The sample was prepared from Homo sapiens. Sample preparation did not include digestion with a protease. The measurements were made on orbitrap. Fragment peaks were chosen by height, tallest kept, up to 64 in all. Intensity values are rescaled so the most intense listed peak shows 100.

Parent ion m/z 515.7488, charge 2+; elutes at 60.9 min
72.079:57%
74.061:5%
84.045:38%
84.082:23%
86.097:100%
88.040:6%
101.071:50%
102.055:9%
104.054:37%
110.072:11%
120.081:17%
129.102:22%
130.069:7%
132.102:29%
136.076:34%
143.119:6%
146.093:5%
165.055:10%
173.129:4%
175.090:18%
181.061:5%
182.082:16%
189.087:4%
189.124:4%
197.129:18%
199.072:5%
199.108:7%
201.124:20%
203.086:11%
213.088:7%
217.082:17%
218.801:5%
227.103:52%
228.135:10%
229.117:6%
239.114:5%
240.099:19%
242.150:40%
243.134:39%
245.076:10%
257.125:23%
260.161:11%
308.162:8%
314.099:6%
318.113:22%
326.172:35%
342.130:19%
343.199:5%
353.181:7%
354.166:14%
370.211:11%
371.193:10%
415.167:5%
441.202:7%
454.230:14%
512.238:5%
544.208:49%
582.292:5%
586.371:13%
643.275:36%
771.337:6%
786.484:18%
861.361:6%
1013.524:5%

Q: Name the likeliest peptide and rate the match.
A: MADPEVQQI (high)

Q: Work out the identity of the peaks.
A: {"86.097": "immonium L/I", "72.079": "immonium V", "101.071": "immonium Q", "544.208": "b(5)", "242.150": "y(2)-H2O", "243.134": "y(2)-NH3", "84.045": "immonium E-H2O", "104.054": "immonium M", "643.275": "b(6)", "326.172": "internal-PEV", "132.102": "y(1)", "318.113": "b(3)", "342.130": "internal-DPE", "175.090": "a(2)", "454.230": "internal-PEVQ", "203.086": "b(2)", "370.211": "y(3)-H2O", "260.161": "y(2)", "371.193": "y(3)-NH3", "102.055": "immonium E", "308.162": "internal-PEV-H2O", "441.202": "internal-DPEV", "771.337": "b(7)", "88.040": "immonium D", "415.167": "b(4)", "582.292": "internal-PEVQQ"}